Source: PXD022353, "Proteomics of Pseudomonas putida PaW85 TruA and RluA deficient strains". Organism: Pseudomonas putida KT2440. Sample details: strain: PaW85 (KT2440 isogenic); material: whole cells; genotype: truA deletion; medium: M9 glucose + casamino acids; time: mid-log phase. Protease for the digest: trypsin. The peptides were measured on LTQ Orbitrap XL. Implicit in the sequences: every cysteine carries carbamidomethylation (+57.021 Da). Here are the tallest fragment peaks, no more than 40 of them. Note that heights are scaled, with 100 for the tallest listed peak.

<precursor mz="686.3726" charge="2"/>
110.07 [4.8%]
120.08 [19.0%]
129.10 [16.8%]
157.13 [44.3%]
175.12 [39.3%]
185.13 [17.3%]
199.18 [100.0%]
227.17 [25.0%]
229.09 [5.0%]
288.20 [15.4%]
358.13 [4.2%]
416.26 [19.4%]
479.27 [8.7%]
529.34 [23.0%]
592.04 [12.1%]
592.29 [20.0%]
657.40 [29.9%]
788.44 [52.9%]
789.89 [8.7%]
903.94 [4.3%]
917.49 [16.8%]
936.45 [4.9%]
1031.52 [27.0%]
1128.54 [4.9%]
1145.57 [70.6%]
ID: LINNEMQLQLR (confident, 99%)
PTMs: none
Calculated monoisotopic mass: 1370.7340 Da
Intensity explained: 73%
Bond coverage: 9 of 10
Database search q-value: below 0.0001
Taxon: Pseudomonas putida
Residues the ladder does not order: none
Matched peaks:
| m/z | ion |
|---|---|
| 175.12 | y1 |
| 288.20 | y2 |
| 416.26 | y3 |
| 529.34 | y4 |
| 657.40 | y5 |
| 788.44 | y6 |
| 917.49 | y7 |
| 1031.52 | y8 |
| 1145.57 | y9 |
| 227.17 | b2 |
| 1128.54 | y9-17 |
| 199.18 | a2 |
| 229.09 | internal NN |
| 358.13 | internal NNE |